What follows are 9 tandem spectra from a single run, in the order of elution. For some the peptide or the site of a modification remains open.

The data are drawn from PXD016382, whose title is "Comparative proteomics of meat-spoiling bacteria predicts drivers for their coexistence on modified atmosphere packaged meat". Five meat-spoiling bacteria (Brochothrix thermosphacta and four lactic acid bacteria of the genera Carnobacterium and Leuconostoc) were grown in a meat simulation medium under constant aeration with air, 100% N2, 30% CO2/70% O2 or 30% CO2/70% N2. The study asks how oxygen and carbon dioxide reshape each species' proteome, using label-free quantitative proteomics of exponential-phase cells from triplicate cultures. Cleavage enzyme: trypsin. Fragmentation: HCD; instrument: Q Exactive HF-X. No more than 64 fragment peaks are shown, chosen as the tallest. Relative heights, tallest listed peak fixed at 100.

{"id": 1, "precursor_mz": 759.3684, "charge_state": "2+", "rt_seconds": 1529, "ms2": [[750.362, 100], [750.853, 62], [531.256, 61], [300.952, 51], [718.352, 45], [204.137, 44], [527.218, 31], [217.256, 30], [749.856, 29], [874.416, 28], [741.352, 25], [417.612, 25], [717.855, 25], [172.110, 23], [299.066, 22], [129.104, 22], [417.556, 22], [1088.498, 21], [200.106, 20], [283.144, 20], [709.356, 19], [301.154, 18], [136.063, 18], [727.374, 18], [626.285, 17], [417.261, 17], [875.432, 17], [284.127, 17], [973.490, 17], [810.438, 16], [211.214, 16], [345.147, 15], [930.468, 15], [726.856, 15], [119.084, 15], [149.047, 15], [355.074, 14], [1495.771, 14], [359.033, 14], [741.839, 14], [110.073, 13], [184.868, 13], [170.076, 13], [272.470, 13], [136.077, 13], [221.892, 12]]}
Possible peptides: {"QATQDVESGHM[Oxidation]IGK via the M+1 peak": "probable"}
Chemical formula: C61H101N19O24S
Ion assignments: imm(H) (110.073); y1-H2O (129.104); a2 (172.110); b2 (200.106); y2 (204.137); b3-H2O (283.144); b3-NH3 (284.127); b3 (301.154); internal TQD (345.147); b5-NH3 (527.218); b6-NH3 (626.285); prec-H2O 2+ (749.856); prec-H2O 2+ iso1 (750.362); y8 (874.416); y9 (973.490)

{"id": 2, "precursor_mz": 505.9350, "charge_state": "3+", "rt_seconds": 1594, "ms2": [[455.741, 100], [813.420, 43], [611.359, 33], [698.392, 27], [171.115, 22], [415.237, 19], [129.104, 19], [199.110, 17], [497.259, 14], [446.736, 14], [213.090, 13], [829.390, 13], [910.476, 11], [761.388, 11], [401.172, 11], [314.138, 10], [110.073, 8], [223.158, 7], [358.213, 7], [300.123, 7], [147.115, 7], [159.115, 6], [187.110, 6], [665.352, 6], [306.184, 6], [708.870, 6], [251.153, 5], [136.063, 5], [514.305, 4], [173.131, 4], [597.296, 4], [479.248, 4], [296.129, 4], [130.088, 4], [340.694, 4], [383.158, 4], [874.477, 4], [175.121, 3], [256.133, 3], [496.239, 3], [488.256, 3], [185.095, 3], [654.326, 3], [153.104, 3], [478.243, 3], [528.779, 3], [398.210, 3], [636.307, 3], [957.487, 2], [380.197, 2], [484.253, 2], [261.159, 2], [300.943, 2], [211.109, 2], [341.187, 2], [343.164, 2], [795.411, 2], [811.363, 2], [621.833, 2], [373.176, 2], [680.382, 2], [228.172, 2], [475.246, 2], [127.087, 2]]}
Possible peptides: {"VSSSVVKPNNEAT[Formyl]R": "outside chance"}
Ion assignments: a2 (159.115); y1 (175.121); b2 (187.110); b3-H2O (256.133); b4-H2O (343.164); y8 2+ (479.248); y9 2+ (528.779); y11 2+ (621.833); y12 2+ (665.352); y13 2+ (708.870); y7 (829.390); y8 (957.487)

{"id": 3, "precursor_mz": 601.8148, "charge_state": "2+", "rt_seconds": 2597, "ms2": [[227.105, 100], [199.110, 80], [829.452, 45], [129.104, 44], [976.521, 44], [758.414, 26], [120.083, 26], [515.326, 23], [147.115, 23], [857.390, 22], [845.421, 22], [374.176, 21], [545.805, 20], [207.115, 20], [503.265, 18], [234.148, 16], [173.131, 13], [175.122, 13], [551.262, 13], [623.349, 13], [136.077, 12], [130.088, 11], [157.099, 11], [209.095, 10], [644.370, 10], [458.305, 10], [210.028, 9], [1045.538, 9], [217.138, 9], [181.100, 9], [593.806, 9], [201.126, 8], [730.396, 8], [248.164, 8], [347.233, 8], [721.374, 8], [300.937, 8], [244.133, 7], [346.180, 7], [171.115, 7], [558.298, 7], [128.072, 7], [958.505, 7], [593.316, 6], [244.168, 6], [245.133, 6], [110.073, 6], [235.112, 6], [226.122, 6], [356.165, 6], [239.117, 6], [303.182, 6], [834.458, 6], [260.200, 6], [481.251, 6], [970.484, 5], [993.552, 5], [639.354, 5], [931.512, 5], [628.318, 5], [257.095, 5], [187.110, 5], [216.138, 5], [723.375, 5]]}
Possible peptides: {"[Delta:H(2)C(2)]-EAFANEGPTLK": "favoured"}
Ion assignments: imm(F) (120.083); a1 (128.072); y1-H2O (129.104); y1-NH3 (130.088); y1 (147.115); a2 (199.110); b2-H2O (209.095); b2 (227.105); y2 (260.200); a3 (346.180); b3-H2O (356.165); b3 (374.176); y4 (458.305); y5 (515.326); y6 (644.370); y7 (758.414); y8 (829.452); y9-H2O (958.505); y9 (976.521)

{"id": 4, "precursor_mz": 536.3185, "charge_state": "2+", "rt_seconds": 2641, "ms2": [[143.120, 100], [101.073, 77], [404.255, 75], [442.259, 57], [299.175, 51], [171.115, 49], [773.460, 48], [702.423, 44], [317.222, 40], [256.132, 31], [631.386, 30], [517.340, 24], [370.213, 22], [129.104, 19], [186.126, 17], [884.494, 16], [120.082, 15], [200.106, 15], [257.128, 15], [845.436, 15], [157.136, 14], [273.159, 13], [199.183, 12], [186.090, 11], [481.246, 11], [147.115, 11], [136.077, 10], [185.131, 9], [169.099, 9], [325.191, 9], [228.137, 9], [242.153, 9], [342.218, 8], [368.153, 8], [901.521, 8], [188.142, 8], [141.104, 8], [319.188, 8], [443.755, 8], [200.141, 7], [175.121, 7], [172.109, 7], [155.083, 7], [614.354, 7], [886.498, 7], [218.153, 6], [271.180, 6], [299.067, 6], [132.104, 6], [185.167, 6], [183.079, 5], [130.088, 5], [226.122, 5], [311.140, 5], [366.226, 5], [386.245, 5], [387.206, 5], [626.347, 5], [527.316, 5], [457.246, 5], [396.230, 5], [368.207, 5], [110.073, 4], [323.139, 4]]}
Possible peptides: {"GLQAANISK[Carbamidomethyl]L": "probable"}
Chemical formula: C46H82N14O15
Ion assignments: imm(Q) (101.073); y1 (132.104); a2 (143.120); b2 (171.115); internal QA-CO (172.109); internal AN (186.090); internal QA (200.106); internal NI-CO (200.141); internal NI (228.137); internal LQ (242.153); internal AAN (257.128); a3 (271.180); internal SK[Carbamidomethyl] (273.159); b3 (299.175); y2 (317.222); a4 (342.218); b4 (370.213); y3-H2O (386.245); y3 (404.255); y8-H2O 2+ (442.259); y4 (517.340); prec-H2O 2+ (527.316); y5-NH3 (614.354); y5 (631.386); y6 (702.423); y7 (773.460); y8-NH3 (884.494); y8 (901.521)

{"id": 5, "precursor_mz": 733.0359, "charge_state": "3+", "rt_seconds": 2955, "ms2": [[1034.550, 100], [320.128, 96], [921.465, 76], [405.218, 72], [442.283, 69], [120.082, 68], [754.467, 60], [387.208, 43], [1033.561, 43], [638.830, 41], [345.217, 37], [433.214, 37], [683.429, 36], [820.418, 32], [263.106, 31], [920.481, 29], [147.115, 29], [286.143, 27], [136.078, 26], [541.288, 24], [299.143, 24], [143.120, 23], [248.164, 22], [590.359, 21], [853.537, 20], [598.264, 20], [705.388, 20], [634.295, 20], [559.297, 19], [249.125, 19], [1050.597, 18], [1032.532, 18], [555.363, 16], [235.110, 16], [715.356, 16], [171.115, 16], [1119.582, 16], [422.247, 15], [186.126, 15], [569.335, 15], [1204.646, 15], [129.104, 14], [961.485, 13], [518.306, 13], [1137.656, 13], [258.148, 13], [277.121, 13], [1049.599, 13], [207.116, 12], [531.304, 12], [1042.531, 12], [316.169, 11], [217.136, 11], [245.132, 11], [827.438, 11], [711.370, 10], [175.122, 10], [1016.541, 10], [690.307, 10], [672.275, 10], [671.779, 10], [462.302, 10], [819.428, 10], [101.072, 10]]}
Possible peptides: {"TPEMHADNLEGM[Oxidation]VAQIPGIR via the M+2 peak": "probable"}
Chemical formula: C92H151N27O31S2
Ion assignments: imm(Q) (101.072); a2 (171.115); y1 (175.122); y4 (442.283); y5 (555.363); b11 2+ (598.264); b12 2+ (671.779); b12 2+ iso1 (672.275); y6 (683.429); y7 (754.467); y8 (853.537)

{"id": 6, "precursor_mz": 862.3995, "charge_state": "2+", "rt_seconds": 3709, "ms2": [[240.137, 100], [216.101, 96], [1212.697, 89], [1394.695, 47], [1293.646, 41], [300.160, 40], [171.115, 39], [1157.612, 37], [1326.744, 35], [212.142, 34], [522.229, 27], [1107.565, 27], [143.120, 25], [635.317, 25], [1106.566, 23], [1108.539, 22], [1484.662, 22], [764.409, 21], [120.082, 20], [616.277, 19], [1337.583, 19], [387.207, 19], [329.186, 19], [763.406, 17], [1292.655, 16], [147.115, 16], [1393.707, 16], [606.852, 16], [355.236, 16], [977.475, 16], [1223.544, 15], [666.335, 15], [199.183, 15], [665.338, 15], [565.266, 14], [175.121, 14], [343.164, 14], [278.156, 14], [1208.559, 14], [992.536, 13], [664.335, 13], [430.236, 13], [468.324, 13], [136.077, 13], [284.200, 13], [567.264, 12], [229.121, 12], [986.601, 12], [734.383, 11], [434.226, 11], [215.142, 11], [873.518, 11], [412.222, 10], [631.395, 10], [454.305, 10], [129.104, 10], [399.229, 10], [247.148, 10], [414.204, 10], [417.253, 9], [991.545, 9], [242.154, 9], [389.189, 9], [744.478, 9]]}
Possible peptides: {"[Delta:H(2)C(2)]-VNFNDMNEVIDEMK": "probable"}
Ion assignments: imm(F) (120.082); y1-H2O (129.104); y1 (147.115); a2 (212.142); b2 (240.137); y2 (278.156); internal NEV (343.164); b3 (387.207); y3-H2O (389.189); y4 (522.229); b5 (616.277); y5 (635.317); y6 (734.383); y8 (977.475); y10 (1223.544); y11 (1337.583); y12 (1484.662)

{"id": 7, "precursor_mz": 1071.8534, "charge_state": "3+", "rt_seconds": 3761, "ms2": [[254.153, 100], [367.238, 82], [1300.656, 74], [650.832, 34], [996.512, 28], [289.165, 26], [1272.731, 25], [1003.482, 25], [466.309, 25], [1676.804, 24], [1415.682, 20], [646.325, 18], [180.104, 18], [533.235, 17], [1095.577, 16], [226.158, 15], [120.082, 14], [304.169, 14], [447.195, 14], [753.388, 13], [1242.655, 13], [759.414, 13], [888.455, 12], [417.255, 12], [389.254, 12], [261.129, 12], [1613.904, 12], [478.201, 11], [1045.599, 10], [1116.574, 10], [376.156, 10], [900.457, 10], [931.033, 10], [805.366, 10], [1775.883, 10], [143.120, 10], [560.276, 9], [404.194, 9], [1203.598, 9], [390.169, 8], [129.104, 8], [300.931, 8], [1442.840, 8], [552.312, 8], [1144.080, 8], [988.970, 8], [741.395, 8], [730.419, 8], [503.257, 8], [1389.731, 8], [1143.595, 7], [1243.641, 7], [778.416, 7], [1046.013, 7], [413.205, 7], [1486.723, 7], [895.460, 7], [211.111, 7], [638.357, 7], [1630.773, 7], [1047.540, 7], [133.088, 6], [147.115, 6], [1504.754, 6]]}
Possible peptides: {"LM[Oxidation]DALNMKPYELFGSADPSIDELLEDNR via the M+1 peak": "probable", "LM[Oxidation]DALN[Deamidated]MKPYELFGSADPSIDELLEDNR": "outside chance"}
A deamidated peptide is hard to tell from a heavier isotope of the unmodified one.
Chemical formula: C139H218N34O49S2
Ion assignments under the best match: imm(F) (120.082); b2 (261.129); y2 (289.165); b3 (376.156); internal PYE (390.169); y3 (404.194); internal DPSI (413.205); b4 (447.195); internal PYEL (503.257); y4 (533.235); b5 (560.276); y5 (646.325); y11 2+ (650.832); y6-H2O (741.395); y6 (759.414); b7 (805.366); y7 (888.455); y8 (1003.482); y9 (1116.574); y10 (1203.598); y11 (1300.656); y12 (1415.682); y13 (1486.723); y15 (1630.773)

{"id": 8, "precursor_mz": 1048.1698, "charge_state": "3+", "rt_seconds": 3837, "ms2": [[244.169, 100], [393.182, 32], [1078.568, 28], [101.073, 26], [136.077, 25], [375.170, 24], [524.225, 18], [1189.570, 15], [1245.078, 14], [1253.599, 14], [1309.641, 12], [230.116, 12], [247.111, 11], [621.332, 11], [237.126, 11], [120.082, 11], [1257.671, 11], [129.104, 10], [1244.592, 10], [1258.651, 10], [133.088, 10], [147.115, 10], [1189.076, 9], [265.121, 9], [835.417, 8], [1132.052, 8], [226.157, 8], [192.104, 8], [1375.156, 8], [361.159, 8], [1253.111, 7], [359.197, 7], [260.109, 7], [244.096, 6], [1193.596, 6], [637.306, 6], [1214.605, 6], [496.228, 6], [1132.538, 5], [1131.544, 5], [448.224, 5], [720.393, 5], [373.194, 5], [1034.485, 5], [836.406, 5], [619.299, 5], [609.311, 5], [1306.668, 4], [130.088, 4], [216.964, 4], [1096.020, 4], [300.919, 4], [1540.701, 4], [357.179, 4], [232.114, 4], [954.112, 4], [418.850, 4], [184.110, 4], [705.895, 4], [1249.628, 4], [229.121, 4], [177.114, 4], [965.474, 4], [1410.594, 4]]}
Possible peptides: {"YTQMIQDAFDQLDHEIDPNFVYVDPK via the M+1 peak": "secure"}
Chemical formula: C142H205N33O46S
Ion assignments: imm(Q) (101.073); imm(F) (120.082); y1-H2O (129.104); y1-NH3 (130.088); imm(Y) (136.077); y1 (147.115); y2-H2O (226.157); internal LD (229.121); internal TQ (230.116); internal QM-CO (232.114); a2 (237.126); internal QD (244.096); y2 (244.169); b2-H2O (247.111); internal QM (260.109); b2 (265.121); internal IQD (357.179); y3 (359.197); internal TQM (361.159); internal QMI (373.194); b3-H2O (375.170); b3 (393.182); a4 (496.228); b4 (524.225); a5 (609.311); b5-H2O (619.299); y5 (621.332); b5 (637.306); y6 (720.393); y14-H2O 2+ (835.417); y9 (1078.568); y18 2+ (1096.020); y19 2+ (1131.544); y19 2+ iso1 (1132.052); y20 2+ (1189.076); y20 2+ iso1 (1189.570); y10 (1193.596); y21-NH3 2+ (1244.592); y21 2+ (1253.111); y11 (1306.668); y22 2+ (1309.641); y23 2+ (1375.156)

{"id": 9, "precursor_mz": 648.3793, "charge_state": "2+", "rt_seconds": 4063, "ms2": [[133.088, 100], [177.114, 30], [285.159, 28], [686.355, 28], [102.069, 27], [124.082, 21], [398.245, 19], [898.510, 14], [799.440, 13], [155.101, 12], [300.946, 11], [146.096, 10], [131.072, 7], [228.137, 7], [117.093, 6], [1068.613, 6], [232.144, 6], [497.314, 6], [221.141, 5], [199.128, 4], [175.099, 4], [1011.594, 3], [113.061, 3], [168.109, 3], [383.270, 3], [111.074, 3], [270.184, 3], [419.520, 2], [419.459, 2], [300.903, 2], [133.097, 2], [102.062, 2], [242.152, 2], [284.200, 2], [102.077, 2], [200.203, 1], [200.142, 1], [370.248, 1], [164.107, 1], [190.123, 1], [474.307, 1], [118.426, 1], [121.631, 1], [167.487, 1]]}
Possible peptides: {"[Carbamyl]-AIGLVIPELDGR": "probable"}
Chemical formula: C57H98N16O18
Ion assignments: a2 (200.142); b2 (228.137); y2 (232.144); internal GLV (270.184); internal IGL (284.200); b3 (285.159); a4 (370.248); internal IGLV (383.270); b4 (398.245); b5 (497.314); y6 (686.355); y7 (799.440); y8 (898.510); y9 (1011.594); y10 (1068.613)